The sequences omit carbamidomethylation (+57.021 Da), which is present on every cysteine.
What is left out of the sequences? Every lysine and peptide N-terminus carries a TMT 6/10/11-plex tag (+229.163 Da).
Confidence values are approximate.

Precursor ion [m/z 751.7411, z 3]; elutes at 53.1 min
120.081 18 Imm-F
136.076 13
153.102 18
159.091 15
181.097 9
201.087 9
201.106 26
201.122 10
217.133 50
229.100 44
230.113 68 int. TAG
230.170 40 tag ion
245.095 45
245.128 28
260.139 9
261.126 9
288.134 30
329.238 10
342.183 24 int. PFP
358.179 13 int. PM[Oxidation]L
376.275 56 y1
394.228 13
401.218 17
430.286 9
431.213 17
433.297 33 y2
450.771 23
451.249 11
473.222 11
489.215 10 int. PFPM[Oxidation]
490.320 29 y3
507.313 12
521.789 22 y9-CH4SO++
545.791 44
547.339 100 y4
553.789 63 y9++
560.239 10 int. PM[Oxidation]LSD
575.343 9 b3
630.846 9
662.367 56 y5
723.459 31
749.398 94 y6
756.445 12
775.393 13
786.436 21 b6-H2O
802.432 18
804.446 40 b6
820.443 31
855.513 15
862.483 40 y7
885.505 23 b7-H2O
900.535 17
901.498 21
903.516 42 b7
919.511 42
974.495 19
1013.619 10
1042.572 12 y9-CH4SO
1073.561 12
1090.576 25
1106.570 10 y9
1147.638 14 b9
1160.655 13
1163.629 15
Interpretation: MITAGTVPFPM[Oxidation]LSDGGGK
Conf.: about even, 60%
Not ruled out: M[Oxidation]ITAGTVPFPMLSDGGGK - less likely, 35%
Protein: Alkyl hydroperoxide reductase C (DQK91_16965, A0A6P1ZCI2); Protein positions: 128-145; Measured neutral mass: 2252.201 Da

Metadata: The sample analysed here came from Oceanidesulfovibrio marinus. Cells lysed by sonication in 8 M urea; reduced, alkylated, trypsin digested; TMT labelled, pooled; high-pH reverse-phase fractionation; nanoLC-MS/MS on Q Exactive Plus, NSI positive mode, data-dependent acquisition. The sample: run type: fraction series; strain: CS1; material: cells. Protein cleavage by trypsin. Recorded with HCD fragmentation (instrument: Q Exactive Plus).